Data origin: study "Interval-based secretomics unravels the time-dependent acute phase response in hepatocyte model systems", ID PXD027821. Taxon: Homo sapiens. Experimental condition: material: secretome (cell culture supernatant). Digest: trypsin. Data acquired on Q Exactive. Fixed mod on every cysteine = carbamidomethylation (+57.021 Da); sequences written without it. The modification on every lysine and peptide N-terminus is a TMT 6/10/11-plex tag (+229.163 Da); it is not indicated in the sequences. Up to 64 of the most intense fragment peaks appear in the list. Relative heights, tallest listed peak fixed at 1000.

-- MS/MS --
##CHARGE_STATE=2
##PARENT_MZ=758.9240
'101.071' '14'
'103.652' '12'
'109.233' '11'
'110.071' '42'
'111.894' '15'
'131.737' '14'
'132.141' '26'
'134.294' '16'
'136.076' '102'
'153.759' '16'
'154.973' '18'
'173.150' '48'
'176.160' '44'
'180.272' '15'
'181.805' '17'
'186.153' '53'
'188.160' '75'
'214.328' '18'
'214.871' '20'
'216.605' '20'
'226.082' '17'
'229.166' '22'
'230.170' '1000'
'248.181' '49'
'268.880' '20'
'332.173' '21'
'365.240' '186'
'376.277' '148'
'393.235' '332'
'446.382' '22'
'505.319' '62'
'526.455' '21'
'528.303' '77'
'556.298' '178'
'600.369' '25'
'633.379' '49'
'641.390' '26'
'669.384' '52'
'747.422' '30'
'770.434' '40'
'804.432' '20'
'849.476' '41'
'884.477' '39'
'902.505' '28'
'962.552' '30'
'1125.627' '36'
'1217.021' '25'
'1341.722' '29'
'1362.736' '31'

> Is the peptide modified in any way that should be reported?
No.

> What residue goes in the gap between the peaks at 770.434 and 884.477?
For a gap of 114.043, the match is asparagine (N), with residue mass 114.043.

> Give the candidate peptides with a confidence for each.
#1 YYLTNQEK, probability 0.99

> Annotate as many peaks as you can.
101.071 immonium Q | 136.076 immonium Y | 230.170 intact tag | 365.240 a1 | 376.277 y1 | 393.235 b1 | 505.319 y2 | 528.303 a2 | 556.298 b2 | 633.379 y3 | 641.390 a3 | 669.384 b3 | 747.422 y4 | 770.434 b4 | 884.477 b5

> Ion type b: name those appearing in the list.
b1, b2, b3, b4 and b5.